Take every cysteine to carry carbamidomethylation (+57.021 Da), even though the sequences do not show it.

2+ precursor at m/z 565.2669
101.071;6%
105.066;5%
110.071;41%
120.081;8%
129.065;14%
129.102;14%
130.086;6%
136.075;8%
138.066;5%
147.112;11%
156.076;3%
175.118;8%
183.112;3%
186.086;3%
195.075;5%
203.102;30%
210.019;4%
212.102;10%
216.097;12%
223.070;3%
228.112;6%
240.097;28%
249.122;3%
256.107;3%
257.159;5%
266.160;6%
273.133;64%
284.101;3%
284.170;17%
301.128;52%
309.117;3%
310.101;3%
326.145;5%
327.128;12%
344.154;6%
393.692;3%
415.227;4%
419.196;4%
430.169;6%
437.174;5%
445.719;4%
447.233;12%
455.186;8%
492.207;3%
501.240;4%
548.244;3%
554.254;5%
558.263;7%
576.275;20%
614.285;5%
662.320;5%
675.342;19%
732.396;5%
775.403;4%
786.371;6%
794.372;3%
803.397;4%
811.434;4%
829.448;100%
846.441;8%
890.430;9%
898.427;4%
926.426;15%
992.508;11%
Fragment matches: Imm-Q = 101.07; Imm-H = 110.07; y1-H2O = 129.10; y1-NH3 = 130.09; Imm-Y = 136.08; y1 = 147.11; a2 = 212.10; b2-NH3 = 223.07; b2 = 240.10; y2-H2O = 266.16; y2 = 284.17; b3-H2O = 309.12; b3-NH3 = 310.10; internal QSQ-H2O = 326.15; b3 = 327.13; internal QSQ = 344.15; y6-NH3 2+ = 393.69; internal EYH = 430.17; b4-H2O = 437.17; y7 2+ = 445.72; y3 = 447.23; b4 = 455.19; b8 2+ = 492.21; y8-NH3 2+ = 501.24; b5 = 554.25; y4-H2O = 558.26; y4 = 576.28; y5 = 675.34; y6-NH3 = 786.37; y6 = 803.40; y7 = 890.43
Top candidate: (-17.03)-QQSQVEYHK
Estimated confidence: 99%
Not ruled out: none
Mods: cyclisation to pyroglutamate on the N-terminus
Molecular formula: C49H72N14O17
Monoisotopic mass: 1128.5200 Da
Mass error: -0.7 ppm
Bond coverage: 7 of 8
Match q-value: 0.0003
Protein match: LIM and SH3 domain protein Lasp-like (LOC116300074, A0A6P8IDY0)
Residues: 80-88
Observed mass: 1128.519 Da
Order not shown by the fragments: Q1-Q2

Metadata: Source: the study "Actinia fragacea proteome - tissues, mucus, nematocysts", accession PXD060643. The sample was obtained from Actinia fragacea. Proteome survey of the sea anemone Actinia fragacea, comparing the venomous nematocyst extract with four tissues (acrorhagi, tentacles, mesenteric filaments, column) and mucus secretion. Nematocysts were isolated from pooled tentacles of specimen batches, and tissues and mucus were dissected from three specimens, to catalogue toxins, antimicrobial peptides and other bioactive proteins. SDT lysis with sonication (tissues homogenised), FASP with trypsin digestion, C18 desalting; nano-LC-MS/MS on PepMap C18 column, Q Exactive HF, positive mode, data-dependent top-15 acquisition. Proteins were subjected to digestion with trypsin. The instrument in this experiment was Q Exactive HF.